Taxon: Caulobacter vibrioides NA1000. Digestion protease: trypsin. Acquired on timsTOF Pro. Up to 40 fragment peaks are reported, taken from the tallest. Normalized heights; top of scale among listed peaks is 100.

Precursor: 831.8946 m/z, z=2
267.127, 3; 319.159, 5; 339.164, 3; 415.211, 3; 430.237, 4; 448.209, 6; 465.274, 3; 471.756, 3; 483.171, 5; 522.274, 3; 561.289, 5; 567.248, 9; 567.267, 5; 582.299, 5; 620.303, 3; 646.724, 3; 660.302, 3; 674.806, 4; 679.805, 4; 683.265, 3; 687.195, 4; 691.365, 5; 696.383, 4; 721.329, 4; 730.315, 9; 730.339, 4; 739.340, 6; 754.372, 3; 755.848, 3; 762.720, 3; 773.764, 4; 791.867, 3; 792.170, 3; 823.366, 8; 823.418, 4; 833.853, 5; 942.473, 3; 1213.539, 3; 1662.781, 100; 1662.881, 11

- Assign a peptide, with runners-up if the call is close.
  SVQHDYIVC[Carbamidomethyl]LEDGK (confidence 99%)

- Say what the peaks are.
  1662.781 precursor; 730.315 b6; 567.248 b5; 823.366 precursor-NH3^2; 448.209 y4; 561.289 y5; 319.159 y3; 730.339 b12^2; 674.806 y11^2; 721.329 y6; 942.473 b8

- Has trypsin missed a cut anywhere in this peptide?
  None.

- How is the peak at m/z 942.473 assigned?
  It is b8 at m/z 942.473: the first 8 residues (SVQHDYIV), charge 1+.

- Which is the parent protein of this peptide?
  ROS/MUCR transcriptional regulator (CCNA_01418, A0A0H3C7B0), residues 77 to 90.